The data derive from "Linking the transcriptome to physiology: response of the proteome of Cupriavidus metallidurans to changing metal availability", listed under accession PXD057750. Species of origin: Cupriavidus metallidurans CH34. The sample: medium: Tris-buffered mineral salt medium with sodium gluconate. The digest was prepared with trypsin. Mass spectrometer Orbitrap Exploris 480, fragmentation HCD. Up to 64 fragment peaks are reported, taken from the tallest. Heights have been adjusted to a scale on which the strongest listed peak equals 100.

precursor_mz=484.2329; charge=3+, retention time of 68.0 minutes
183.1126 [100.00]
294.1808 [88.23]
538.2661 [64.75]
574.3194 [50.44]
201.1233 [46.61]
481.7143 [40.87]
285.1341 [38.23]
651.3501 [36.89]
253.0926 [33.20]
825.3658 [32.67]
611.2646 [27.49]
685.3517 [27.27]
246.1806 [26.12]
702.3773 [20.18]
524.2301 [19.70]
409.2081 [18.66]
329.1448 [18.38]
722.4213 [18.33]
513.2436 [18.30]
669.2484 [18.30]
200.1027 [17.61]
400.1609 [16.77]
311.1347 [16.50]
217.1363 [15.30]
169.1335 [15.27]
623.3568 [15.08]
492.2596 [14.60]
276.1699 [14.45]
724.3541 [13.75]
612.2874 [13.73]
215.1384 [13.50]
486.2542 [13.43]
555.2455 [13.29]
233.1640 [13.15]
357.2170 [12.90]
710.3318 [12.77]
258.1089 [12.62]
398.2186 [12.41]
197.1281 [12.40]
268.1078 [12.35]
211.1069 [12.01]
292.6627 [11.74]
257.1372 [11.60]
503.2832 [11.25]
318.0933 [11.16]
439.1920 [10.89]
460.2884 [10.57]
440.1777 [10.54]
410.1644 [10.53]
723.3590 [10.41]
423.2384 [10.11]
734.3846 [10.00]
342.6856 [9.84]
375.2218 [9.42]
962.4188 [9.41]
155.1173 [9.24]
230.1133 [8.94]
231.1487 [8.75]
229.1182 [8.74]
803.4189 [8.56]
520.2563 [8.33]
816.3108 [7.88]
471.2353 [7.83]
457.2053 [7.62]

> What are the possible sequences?
EVLFHDVSN(deam)DFK
Conf.: 99%

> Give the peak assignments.
y2+ = 294.18; y3+ = 409.21; y4+ = 524.23; y5+ = 611.26; y6+ = 710.33; y7+ = 825.37; y8+ = 962.42; y8++ = 481.71; y9++ = 555.25; b2+ = 229.12; y2-H2O+ = 276.17; b2-H2O+ = 211.11; a2+ = 201.12; SN(deam)D internal = 318.09; LFH internal = 398.22; FHD internal = 400.16; HDVS internal = 439.19; LFHD internal = 513.24

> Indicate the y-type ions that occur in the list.
y2, y3, y4, y5, y6, y7, y8 and y9.